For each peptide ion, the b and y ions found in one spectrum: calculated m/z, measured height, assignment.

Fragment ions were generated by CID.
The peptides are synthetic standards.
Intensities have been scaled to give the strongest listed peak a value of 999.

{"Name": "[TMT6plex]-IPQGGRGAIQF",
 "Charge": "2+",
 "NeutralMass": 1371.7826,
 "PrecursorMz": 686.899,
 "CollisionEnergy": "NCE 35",
 "mass": [343.254,419.758,440.307,483.788,515.775,540.330,568.366,604.359,805.432,838.510,1030.543,1079.652],
 "rel": [390,30,40,20,50,40,20,220,30,10,999,30],
 "label": ["b1","b6^2+","b2","b8^2+","y10^2+","b9^2+","b3","b10^2+","y8","b6","y10","b9"]}

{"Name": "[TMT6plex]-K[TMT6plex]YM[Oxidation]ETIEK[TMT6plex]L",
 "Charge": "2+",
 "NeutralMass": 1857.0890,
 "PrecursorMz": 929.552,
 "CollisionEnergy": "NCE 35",
 "mass": [489.360,587.428,832.534,864.004,897.527],
 "rel": [10,10,30,30,999],
 "label": ["y2","b1","y5","b8^2+","b3"]}

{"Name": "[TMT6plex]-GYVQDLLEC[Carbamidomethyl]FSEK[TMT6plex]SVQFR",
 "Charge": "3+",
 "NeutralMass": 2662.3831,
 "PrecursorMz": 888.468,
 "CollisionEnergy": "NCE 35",
 "mass": [287.192,322.187,450.255,497.306,549.314,561.827,605.343,636.346,677.382,678.877,758.893,792.409,823.414,879.956,905.493,936.498,993.604,1014.529,1018.577,1058.045,1107.579,1122.647,1147.620,1171.609,1189.107,1209.679,1245.143,1307.650,1356.747,1454.719,1516.778,1541.751,1645.821,1670.793,1758.905,1871.989],
 "rel": [32,11,183,204,183,43,75,129,140,86,451,999,183,86,204,956,129,215,161,193,344,64,204,215,86,129,333,43,54,21,54,11,43,32,21,11],
 "label": ["b1","y2","b2","y6^2+","y4","y7^2+","y8^2+","y5","b4","y9^2+","y10^2+","b5","y11^2+","y12^2+","b6","y13^2+","y6","b13^2+","b7","b14^2+","b15^2+","y7","b8","b16^2+","y17^2+","y8","b17^2+","b9","y9","b10","y10","b11","y11","b12","y12","y13"]}